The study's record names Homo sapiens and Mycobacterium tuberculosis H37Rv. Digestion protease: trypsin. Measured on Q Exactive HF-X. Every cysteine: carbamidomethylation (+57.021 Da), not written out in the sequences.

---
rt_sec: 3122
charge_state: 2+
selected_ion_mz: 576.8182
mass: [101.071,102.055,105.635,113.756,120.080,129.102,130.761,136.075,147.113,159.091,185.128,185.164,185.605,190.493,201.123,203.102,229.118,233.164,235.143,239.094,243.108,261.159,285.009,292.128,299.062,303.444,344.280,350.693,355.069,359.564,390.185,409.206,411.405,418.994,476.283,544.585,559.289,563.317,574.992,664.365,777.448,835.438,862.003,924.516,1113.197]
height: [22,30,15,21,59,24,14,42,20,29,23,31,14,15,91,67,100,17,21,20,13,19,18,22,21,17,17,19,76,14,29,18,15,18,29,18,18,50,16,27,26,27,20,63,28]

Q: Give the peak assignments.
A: 147.113 = y1 +K; 563.317 = y5; 664.365 = y6 +T; 777.448 = y7 +L; 924.516 = y8 +F; 229.118 = b2 +VE; 129.102 = y1-H2O; 201.123 = a2; 102.055 = imm(E); 120.080 = imm(F)

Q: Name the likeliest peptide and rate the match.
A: VEFLTPTAFK (prob. 99%)

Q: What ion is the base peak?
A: mz=229.118; ion=b2; description=the first 2 residues (VE), charge 1+

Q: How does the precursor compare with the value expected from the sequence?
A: With a calculated m/z of 576.8186, the error comes to -0.7 ppm.

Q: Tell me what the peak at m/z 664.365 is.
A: The m/z 664.365 peak is y6, meaning the last 6 residues (TPTAFK), charge 1+.